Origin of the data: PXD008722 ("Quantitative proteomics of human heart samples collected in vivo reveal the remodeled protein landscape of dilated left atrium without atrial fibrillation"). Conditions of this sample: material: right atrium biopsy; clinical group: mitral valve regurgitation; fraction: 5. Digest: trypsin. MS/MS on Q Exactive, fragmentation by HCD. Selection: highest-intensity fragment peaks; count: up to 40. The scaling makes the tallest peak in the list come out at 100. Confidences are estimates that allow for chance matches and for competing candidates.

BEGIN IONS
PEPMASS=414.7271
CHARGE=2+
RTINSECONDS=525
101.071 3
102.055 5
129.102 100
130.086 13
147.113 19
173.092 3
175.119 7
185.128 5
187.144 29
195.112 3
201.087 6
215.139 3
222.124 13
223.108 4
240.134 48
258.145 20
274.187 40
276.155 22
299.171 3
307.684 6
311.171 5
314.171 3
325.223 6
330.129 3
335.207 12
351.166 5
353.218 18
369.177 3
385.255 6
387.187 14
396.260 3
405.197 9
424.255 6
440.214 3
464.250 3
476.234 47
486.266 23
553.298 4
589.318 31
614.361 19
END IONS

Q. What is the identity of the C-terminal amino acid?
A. The residue is lysine (K).

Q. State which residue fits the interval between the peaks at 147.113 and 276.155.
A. The distance between the peaks is 129.042, which fits the residue mass of glutamate (E), 129.043.

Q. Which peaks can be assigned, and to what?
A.
101.07  immonium Q
102.06  immonium E
129.10  y1-H2O
130.09  y1-NH3
147.11  y1
173.09  int. AE-CO
185.13  int. IA
201.09  int. AE
222.12  b2-H2O
223.11  b2-NH3
240.13  b2
258.15  y2-H2O
276.16  y2
314.17  int. IAE
325.22  a3
330.13  int. AEE
335.21  b3-H2O
353.22  b3
387.19  y3-H2O
396.26  a4
405.20  y3
424.26  b4
476.23  y4
553.30  b5
589.32  y5

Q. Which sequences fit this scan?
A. (pyro)-QKIAEEK, very high

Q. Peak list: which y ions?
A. y1, y2, y3, y4 and y5.

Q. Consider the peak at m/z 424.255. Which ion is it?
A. Assignment for m/z 424.255: b4, i.e. the first 4 residues (QKIA), charge 1+.

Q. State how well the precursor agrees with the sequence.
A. From the calculated m/z, 414.7267, an error of +0.9 ppm follows.

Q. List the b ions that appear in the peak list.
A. b2, b3, b4 and b5.